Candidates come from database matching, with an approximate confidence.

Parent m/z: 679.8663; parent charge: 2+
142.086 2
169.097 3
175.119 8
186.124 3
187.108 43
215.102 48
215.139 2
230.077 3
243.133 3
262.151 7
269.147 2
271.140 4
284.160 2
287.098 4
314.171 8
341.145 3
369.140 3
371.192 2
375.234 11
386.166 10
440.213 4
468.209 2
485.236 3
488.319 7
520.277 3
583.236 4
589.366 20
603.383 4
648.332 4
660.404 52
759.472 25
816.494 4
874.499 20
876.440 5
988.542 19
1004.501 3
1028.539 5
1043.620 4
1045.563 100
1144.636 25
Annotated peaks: 175.119 is y1; 262.151 is y2; 375.234 is y3; 488.319 is y4; 589.366 is y5; 660.404 is y6; 759.472 is y7; 874.499 is y8; 988.542 is y9; 1045.563 is y10; 1144.636 is y11; 215.102 is b2; 314.171 is b3; 371.192 is b4; 485.236 is b5; 1028.539 is y10-NH3; 468.209 is b5-NH3; 583.236 is b6-NH3; 187.108 is a2; 215.139 is internal TI; 230.077 is internal ND; 271.140 is internal VGN; 287.098 is internal GND; 386.166 is internal VGND
Peptide call: DVVGNDVATILSR
Chance of being right: 0.99
Mods: none | Chemical formula: C57H99N17O21 | Calculated mass: 1357.7201 Da | Share of listed intensity explained: 90% | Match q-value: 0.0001 | Species: Mus musculus | Observed mass: 1357.718 Da

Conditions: The sample analysed here came from Mus musculus. Sample conditions: material: RNA pull-down eluate from differentiated neuronal cell lysate; extract: desthiobiotinylated RNA affinity purification. The protease used was trypsin. The experiment used Q Exactive HF as its mass spectrometer. Fragment m/z values are singly charged equivalents where a charge could be assigned, and as recorded otherwise.